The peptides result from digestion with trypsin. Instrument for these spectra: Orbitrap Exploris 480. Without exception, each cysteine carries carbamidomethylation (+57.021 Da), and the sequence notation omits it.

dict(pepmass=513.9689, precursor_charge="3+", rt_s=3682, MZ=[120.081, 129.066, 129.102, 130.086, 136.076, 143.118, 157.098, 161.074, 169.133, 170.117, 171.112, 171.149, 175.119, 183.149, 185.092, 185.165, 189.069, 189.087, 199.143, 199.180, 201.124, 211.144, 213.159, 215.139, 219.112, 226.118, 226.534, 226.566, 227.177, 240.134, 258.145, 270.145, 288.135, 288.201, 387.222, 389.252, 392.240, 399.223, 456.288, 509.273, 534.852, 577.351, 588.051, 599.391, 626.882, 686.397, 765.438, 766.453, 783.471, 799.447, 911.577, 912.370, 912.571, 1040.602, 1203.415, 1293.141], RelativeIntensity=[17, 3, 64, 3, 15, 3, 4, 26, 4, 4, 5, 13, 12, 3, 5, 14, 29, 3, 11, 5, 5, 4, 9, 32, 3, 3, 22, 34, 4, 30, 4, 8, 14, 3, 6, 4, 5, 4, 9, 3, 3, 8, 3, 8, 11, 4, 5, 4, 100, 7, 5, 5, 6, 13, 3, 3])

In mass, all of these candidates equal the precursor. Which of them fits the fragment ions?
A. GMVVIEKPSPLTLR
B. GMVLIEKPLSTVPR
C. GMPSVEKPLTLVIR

Candidate A: GMVVIEKPSPLTLR. Counting the matched b and y ions gives 13 for A, 4 for B and 4 for C.

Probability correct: 0.99
What each peak is: 161.074 = a2, 175.119 = y1, 189.069 = b2, 288.135 = b3, 288.201 = y2, 389.252 = y3, 392.240 = y7²⁺, 399.223 = SPLT internal, 456.288 = y8²⁺, 577.351 = y10²⁺, 599.391 = y5, 626.882 = y11²⁺, 766.453 = y7-NH3, 783.471 = y7, 911.577 = y8, 1040.602 = y9